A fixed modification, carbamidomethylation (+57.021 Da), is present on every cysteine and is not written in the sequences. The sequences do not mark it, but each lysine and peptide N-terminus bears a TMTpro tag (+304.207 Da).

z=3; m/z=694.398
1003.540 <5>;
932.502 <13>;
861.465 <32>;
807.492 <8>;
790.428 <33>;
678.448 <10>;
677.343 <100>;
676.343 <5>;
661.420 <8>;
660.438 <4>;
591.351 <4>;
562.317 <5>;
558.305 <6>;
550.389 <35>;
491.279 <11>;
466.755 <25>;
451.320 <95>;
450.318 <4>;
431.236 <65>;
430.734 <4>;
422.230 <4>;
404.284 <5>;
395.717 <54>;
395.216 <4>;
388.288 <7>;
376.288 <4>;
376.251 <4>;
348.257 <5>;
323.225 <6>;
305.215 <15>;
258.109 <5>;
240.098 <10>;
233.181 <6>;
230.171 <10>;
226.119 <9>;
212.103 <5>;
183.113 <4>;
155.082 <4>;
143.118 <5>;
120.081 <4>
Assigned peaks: int EQ-H2O 240.098 | int EQ 258.109 | whole tag 305.215 | a1 348.257 | b1 376.251 | y1 451.320 | b2 491.279 | y2 550.389 | b3 562.317 | y3-H2O 660.438 | y3-NH3 661.420 | b4 677.343 | y3 678.448 | b5 790.428 | y4 807.492 | b6 861.465 | b7 932.502 | b8 1003.540
Peptide matches:
- ADADLAAATGLEQVK (very high, 99%)
Mods: only the fixed ones | Explained intensity: 62% | Order not fixed by the main ion series: T9-L11

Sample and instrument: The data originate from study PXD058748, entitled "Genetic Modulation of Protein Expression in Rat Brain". organism=Rattus norvegicus. The sample: material: whole brain. Enzyme used for proteolysis: trypsin. The instrument in this experiment was Orbitrap Fusion; ions were fragmented by HCD.